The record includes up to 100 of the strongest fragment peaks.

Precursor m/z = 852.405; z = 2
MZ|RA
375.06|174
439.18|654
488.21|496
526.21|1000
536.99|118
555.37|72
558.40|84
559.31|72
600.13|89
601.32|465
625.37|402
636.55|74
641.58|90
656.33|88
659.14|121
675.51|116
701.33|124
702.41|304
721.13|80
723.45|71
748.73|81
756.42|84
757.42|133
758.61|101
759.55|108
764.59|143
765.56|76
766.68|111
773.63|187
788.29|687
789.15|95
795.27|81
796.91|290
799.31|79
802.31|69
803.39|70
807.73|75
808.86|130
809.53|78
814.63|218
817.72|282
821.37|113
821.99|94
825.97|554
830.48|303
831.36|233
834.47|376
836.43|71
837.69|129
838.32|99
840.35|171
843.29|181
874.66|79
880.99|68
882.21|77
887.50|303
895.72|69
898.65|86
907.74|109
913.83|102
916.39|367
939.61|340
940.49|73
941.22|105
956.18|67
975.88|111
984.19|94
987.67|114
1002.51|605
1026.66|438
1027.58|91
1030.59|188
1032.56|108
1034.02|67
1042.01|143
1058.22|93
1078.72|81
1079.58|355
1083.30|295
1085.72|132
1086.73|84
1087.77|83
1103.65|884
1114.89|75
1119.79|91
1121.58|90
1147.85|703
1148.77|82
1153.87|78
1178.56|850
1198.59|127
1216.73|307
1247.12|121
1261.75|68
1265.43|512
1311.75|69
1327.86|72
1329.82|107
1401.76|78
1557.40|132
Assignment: (+43.01)-DSELLTDVYVSYEK [fairly confident]
Modified residues: carbamylation on the N-terminus | Elemental formula: C75H114N16O29 | Theoretical neutral mass: 1702.7938 Da | Protein: Acetoin:2,6-dichlorophenolindophenol oxidoreductase subunit alpha (acoA, O31404) | Residues: 317-330 | Neutral mass: 1702.795 Da | Order taken from the database: S2-E3, Y12-K14
Assigned peaks:
mz,ion
375.06,b3
439.18,y3
488.21,b4
526.21,y4
601.32,b5
625.37,y5
702.41,b6
773.63,y13++
788.29,y6
789.15,y6 M+1
799.31,b7-H2O
843.29,precursor-H2O++
887.50,y7
916.39,b8
1002.51,y8
1079.58,b9
1103.65,y9
1178.56,b10
1198.59,y10-H2O
1216.73,y10
1265.43,b11
1311.75,y11-H2O
1329.82,y11

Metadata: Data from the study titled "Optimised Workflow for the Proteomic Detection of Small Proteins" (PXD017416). organism=Bacillus subtilis subsp. subtilis str. 168. Conditions of this sample: strain: 168 trp+; material: cells; extract: Lys-C digest; method: LTQ Orbitrap Elite, CID. Fragmentation was carried out by CID. MS2 resolution: low (0.5 m/z tolerance).